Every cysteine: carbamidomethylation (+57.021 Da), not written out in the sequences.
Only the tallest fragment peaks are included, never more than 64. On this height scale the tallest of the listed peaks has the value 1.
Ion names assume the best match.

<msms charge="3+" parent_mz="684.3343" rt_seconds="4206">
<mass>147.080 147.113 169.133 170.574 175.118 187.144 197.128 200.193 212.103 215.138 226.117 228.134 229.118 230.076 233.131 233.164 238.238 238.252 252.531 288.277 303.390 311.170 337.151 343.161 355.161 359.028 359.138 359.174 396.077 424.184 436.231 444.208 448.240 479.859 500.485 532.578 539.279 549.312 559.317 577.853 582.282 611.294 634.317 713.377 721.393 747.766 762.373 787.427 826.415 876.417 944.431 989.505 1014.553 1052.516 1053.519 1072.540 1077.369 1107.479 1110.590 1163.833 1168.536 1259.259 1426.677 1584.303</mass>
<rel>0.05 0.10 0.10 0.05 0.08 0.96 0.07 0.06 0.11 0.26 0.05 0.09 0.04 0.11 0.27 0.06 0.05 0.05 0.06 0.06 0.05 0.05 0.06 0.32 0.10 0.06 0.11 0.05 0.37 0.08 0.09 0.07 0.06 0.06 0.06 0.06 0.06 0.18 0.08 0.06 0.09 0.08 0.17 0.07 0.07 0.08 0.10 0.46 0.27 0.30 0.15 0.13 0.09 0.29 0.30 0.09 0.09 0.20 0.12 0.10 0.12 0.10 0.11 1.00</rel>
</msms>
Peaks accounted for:
147.113  y1
187.144  a2
197.128  b2-H2O
215.138  b2
311.170  b3-H2O
343.161  int(LND)
359.138  int(PNM[Oxidation])
359.174  int(FPN)
444.208  b4
448.240  y4
539.279  b5-H2O
634.317  y5
762.373  y6
876.417  y7
989.505  y8
1072.540  y9-CH4SO
Likeliest peptide: TLNDLFPNM[Oxidation]LNQWETAK
ID confidence: secure
Next best: none found
Mods: oxidation on M9 | Molecular formula: C91H139N23O29S | Precursor error: -0.9 ppm | Intensity explained: 31% | Bonds covered: 8 of 16 | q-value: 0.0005 | Protein: Transcription factor BTF3 (G4VLL3) | Observed mass: 2049.981 Da | Order not shown by the fragments: T1-L2, N3-D4, L5-M9, E14-A16

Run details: The sample material stems from Schistosoma mansoni. Sample details: material: esophageal fragment of adult worm; time: adult, 45 days after mouse infection. Proteins were subjected to digestion with trypsin. Which instrument? Q Exactive HF.